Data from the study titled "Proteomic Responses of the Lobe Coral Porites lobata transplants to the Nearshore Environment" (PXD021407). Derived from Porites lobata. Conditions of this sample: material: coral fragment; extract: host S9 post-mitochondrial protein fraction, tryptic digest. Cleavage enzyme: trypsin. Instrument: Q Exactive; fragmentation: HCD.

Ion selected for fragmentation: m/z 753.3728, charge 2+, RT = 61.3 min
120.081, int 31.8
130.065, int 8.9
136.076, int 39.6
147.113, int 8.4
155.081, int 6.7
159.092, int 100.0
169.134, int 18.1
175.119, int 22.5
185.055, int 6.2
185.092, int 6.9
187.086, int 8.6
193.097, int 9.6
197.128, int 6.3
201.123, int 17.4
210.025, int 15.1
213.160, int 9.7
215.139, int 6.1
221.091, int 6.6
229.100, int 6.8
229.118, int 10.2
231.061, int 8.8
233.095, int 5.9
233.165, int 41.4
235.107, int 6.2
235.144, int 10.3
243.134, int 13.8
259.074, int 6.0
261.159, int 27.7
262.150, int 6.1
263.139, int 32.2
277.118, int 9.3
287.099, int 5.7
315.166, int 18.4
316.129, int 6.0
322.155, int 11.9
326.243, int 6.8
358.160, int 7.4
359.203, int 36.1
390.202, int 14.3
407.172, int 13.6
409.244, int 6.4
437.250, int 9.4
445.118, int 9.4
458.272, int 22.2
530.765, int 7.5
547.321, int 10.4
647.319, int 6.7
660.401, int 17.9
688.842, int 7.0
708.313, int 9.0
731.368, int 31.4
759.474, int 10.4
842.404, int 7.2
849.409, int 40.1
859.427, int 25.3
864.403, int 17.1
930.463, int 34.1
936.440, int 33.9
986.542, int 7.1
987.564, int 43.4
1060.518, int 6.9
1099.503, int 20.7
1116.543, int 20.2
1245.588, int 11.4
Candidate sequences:
  LFEWAQGTDVPSR (0.99)
Elemental formula: C68H100N18O21
Calculated monoisotopic mass: 1504.7310 Da
Protein: Dihydropteridine reductase (PLOB_00025115, A0ABN8MTD1)
Position in protein: 205-217
Species: Porites lobata
Precursor neutral mass: 1504.731 Da
Stretches of unproven order: L1-F2, G7-D9
What each peak is: {"175.119": "y1", "262.150": "y2", "359.203": "y3", "458.272": "y4", "731.368": "y7", "859.427": "y8", "930.463": "y9", "1116.543": "y10", "1245.588": "y11", "261.159": "b2", "390.202": "b3", "647.319": "b5", "842.404": "y8-NH3", "233.165": "a2", "169.134": "internal VP-CO", "185.092": "internal PS", "197.128": "internal VP", "277.118": "internal FE", "316.129": "internal EW", "120.081": "F immonium", "159.092": "W immonium"}